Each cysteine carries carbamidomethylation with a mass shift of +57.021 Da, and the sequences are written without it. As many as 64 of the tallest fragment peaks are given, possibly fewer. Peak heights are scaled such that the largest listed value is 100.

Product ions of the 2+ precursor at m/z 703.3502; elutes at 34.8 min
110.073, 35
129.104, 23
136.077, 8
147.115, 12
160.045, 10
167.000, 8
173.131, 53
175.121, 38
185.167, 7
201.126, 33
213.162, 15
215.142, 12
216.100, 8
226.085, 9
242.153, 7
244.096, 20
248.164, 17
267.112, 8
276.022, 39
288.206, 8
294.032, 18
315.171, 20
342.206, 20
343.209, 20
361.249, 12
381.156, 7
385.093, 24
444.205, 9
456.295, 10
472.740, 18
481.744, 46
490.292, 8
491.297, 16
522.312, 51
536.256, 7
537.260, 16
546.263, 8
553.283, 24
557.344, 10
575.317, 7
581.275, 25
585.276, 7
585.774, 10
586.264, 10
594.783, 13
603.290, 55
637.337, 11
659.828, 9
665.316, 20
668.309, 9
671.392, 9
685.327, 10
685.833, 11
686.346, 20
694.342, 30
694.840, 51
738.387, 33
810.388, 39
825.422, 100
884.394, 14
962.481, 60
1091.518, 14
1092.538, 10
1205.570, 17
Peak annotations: 175.121 [y1 +R], 288.206 [y2 +L], 522.312 [y4 +AY], 637.337 [y5 +D], 738.387 [y6 +T], 825.422 [y7 +S], 962.481 [y8 +H], 481.744 [y8 2+], 1091.518 [y9 +E], 546.263 [y9 2+], 1205.570 [y10 +N], 603.290 [y10 2+], 659.828 [y11 2+ +L], 201.126 [b2 +SL], 315.171 [b3 +N], 581.275 [b5 +EH], 668.309 [b6 +S], 884.394 [b8 +TD], 472.740 [y8-H2O 2+], 537.260 [y9-H2O 2+], 173.131 [a2], 553.283 [a5], 694.342 [precursor-H2O 2+], 694.840 [precursor-NH3 2+], 216.100 [int NE-CO], 226.085 [int NE-H2O], 244.096 [int NE], 267.112 [int EH], 381.156 [int NEH], 110.073 [immonium H], 136.077 [immonium Y]
Match: SLNEHSTDAYLR
Assignment confidence: 99%
Theoretical neutral mass: 1404.6634 Da
Mass error: +16.0 ppm
Share of listed intensity explained: 64%

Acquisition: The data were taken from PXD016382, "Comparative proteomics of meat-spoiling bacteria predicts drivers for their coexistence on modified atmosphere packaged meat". Experimental condition: material: bacterial cells; medium: meat simulation medium; time: exponential growth phase. Digestion was done with trypsin. Instrument and fragmentation method: Q Exactive HF-X, HCD.